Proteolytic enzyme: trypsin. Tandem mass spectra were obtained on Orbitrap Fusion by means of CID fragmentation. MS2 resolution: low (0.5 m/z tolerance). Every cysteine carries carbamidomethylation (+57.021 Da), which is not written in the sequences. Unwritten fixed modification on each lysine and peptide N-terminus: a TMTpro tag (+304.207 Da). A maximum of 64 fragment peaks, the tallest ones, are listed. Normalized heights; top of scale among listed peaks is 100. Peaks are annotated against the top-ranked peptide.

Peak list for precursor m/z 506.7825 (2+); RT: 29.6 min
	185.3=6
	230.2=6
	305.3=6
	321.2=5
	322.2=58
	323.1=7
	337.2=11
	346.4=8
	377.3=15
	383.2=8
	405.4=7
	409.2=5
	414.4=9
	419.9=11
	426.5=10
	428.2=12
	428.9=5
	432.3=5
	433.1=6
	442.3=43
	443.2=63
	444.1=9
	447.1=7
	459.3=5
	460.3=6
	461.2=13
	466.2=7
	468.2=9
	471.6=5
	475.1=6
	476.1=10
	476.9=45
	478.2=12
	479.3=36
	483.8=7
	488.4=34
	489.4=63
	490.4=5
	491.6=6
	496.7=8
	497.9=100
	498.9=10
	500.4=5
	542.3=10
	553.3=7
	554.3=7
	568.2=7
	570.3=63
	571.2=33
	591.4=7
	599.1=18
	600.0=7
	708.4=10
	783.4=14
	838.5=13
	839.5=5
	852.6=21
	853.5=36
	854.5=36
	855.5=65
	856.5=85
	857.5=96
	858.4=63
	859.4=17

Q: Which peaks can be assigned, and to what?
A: 414.4: a1; 419.9: b6^2; 442.3: b1; 443.2: y5; 444.1: y5 iso1; 497.9: precursor-H2O^2; 542.3: a2; 570.3: b2; 571.2: y6; 838.5: b6; 839.5: b6 iso1

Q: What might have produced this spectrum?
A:
* HQPGGGR (confidence 0.95)

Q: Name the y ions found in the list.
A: y5 and y6.

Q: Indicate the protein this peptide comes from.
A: Dendrin (DDN, O94850), residues 521 to 527 (other genes whose proteins hold it: 1).

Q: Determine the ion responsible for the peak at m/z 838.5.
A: The peak at m/z 838.5 is b6: the first 6 residues (HQPGGG), charge 1+.